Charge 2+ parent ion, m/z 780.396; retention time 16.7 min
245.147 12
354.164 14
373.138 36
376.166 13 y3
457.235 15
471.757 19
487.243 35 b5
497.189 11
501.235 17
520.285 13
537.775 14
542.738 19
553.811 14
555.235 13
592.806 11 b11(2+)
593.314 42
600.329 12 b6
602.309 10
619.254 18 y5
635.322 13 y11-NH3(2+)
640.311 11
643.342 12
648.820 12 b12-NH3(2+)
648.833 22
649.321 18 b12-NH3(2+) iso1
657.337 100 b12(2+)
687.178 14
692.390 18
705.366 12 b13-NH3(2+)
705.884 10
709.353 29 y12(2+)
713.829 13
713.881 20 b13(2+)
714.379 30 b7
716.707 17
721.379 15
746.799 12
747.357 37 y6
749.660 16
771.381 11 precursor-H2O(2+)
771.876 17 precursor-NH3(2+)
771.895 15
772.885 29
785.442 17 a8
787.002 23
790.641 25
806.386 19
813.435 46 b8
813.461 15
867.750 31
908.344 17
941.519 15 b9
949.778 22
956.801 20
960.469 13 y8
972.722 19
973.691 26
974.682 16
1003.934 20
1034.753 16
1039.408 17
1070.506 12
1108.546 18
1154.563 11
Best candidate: AAMGRLNVKNEELD
Match probability: 0.99
Chemical formula: C64H110N20O23S
Bond coverage: 9 of 13
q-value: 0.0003
Species: Mus musculus
Measured neutral mass: 1558.777 Da

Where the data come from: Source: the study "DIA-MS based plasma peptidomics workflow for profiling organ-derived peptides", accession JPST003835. The sample comes from Mus musculus. Sample details: material: muscle; extract: endogenous peptide extract. The analysis was done without digesting the sample with a protease. Note that the instrument was timsTOF HT.